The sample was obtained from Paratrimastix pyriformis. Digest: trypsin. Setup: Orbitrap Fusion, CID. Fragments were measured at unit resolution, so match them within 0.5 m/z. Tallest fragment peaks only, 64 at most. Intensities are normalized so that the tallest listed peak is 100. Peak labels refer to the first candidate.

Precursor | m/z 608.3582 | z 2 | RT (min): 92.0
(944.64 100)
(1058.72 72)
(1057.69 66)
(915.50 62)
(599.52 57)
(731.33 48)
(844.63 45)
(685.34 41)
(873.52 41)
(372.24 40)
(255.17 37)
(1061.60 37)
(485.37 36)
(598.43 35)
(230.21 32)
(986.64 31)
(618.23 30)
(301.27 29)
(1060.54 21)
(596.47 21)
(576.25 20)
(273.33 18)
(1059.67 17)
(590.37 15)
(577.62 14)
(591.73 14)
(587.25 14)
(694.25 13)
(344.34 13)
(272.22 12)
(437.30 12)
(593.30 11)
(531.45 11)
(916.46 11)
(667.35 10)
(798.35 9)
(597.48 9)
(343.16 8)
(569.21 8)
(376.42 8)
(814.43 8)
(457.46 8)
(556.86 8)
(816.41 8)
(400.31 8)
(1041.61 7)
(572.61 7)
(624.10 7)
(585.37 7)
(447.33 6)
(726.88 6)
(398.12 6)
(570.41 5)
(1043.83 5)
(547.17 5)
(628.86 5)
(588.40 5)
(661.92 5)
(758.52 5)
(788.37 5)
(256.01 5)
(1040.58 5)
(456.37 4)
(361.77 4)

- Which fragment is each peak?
  255.17 -> y2-NH3; 272.22 -> y2; 273.33 -> a1; 301.27 -> b1; 343.16 -> y3; 344.34 -> a2; 372.24 -> b2; 400.31 -> y4; 457.46 -> a3; 485.37 -> b3; 598.43 -> b4; 599.52 -> prec-H2O++; 618.23 -> y6; 667.35 -> b5-H2O; 685.34 -> b5; 731.33 -> y7; 816.41 -> b6; 844.63 -> y8; 873.52 -> b7; 915.50 -> y9; 916.46 -> y9 isotope; 944.64 -> b8; 1041.61 -> b9

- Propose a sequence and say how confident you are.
  (+229.16)-AALLSMGAPR
Est. probability: 0.99
Not ruled out: none

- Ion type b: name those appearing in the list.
  b1, b2, b3, b4, b5, b6, b7, b8 and b9.